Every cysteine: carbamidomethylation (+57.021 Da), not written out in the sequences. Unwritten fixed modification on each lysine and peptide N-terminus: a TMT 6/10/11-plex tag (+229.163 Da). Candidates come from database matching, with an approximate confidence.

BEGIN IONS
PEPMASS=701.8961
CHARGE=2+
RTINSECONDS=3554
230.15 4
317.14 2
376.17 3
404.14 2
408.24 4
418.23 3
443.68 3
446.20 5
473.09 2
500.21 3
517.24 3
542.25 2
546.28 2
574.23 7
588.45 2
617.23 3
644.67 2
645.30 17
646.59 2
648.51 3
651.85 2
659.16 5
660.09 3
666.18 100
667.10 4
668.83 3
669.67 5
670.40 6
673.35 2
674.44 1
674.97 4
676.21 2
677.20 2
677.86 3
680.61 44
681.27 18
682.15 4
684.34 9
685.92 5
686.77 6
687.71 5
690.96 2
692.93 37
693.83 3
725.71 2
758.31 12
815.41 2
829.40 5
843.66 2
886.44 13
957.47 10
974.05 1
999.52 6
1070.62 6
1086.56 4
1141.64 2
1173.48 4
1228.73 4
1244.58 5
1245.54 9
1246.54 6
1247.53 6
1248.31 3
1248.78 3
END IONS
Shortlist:
1) SEQAIGAIAASR	almost certain
Modifications: only the fixed ones | Formula: C56[13C]4H104N17[15N]O20 | Precursor mass error: -0.2 ppm | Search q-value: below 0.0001 | Protein match: Plexin-C1 (Plxnc1, Q9QZC2) | Protein positions: 42-53 | Organism: Mus musculus | Measured neutral mass: 1401.778 Da | Order not shown by the fragments: A4-G6
Ions assigned:
* 317.14 = b1
* 404.14 = y4
* 418.23 = a2
* 446.20 = b2
* 500.21 = y5-NH3
* 517.24 = y5
* 546.28 = a3
* 574.23 = b3
* 617.23 = a4
* 645.30 = b4 or y7
* 692.93 = prec-H2O 2+
* 758.31 = b5 or y8
* 815.41 = b6
* 829.40 = y9
* 886.44 = b7
* 957.47 = y10
* 999.52 = b8
* 1070.62 = b9
* 1086.56 = y11
* 1141.64 = b10
* 1228.73 = b11

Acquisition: Sample from Mus musculus. Conditions of this sample: strain: C57BL/6J background; material: hippocampus; time: postnatal day 20; extract: total proteome (phospho-enrichment flow-through), high-pH reversed-phase fraction; tmt mix: 5 control and 5 Ndr1/2 double knockout hippocampi; fraction: high-pH fraction 4. The peptides come from proteins digested with trypsin. Which instrument and fragmentation? Orbitrap Eclipse and CID. Low-resolution MS/MS; allow 0.5 m/z on fragment masses.